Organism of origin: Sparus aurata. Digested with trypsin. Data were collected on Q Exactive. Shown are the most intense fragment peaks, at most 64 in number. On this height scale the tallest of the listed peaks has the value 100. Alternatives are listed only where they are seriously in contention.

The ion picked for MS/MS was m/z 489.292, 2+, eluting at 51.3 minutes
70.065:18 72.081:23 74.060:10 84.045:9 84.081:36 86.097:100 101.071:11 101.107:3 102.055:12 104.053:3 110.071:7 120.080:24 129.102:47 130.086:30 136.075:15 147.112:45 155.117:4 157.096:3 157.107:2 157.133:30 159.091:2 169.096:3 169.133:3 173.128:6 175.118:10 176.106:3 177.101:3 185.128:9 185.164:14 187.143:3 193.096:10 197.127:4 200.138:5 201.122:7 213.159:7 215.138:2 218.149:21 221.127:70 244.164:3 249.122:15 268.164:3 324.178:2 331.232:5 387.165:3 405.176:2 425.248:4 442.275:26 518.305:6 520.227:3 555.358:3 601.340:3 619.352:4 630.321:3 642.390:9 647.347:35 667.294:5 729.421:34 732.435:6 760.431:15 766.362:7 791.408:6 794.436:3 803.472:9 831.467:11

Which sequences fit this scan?
RFTIELAK
Match confidence: 0.95

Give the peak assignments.
86.097 imm(L/I)
129.102 y1-H2O
147.112 y1
84.081 imm(K-NH3)
647.347 b5
130.086 y1-NH3
120.080 imm(F)
218.149 y2
760.431 b6
102.055 imm(E)
831.467 b7
74.060 imm(T)
84.045 imm(E-H2O)
803.472 a7
201.122 y2-NH3
732.435 a6
518.305 b4
331.232 y3
200.138 y2-H2O
619.352 a5
101.107 imm(K)
630.321 b5-NH3
324.178 b5(2+)

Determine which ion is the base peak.
The ion observed at m/z 86.097 is imm(L/I). It represents the immonium ion of leucine or isoleucine.

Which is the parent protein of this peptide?
glutamate dehydrogenase [NAD(P)(+)] (GLUD, A0A344A0I1), residues 188 to 195 (other genes whose proteins hold it: 1).